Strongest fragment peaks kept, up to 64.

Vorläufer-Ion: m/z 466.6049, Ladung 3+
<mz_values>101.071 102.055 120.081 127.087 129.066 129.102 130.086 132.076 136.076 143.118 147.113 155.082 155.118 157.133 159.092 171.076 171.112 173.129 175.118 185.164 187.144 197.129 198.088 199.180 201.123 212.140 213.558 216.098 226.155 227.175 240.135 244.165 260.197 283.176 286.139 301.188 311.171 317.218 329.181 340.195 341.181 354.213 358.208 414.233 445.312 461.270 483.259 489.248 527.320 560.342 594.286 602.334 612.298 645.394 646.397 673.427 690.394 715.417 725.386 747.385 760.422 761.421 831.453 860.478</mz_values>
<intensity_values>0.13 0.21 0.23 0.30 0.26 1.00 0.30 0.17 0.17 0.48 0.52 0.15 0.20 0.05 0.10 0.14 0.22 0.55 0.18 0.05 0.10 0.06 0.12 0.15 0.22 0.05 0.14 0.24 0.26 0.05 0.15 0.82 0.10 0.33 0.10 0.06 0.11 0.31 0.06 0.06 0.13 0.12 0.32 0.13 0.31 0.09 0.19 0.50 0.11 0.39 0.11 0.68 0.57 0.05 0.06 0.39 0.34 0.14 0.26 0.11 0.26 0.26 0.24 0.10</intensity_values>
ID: GPKAEEILDKGLK (confident, 99%)
Elemental formula: C62H108N16O20
Precursor error: +0.2 ppm
Share of listed intensity explained: 40%
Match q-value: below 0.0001
Taxon: Dreissena polymorpha
Precursor neutral mass: 1396.793 Da
Order not shown by the fragments: G1-P2
Assigned peaks:
  147.113 y1
  260.197 y2
  317.218 y3
  445.312 y4
  560.342 y5
  673.427 y6
  155.082 b2
  283.176 b3
  354.213 b4
  483.259 b5
  612.298 b6
  725.386 b7
  129.102 y1-H2O
  130.086 y1-NH3
  594.286 b6-H2O
  127.087 a2
  311.171 int KAE-H2O
  329.181 int KAE
  414.233 int LDKG
  102.055 Imm-E

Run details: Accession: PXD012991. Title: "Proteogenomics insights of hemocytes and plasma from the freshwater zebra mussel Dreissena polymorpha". Sampled organism(s): Dreissena polymorpha. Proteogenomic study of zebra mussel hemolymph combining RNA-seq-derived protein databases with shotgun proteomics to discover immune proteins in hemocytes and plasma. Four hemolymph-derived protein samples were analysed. Digestion of the proteins employed trypsin. Data were collected on Q Exactive.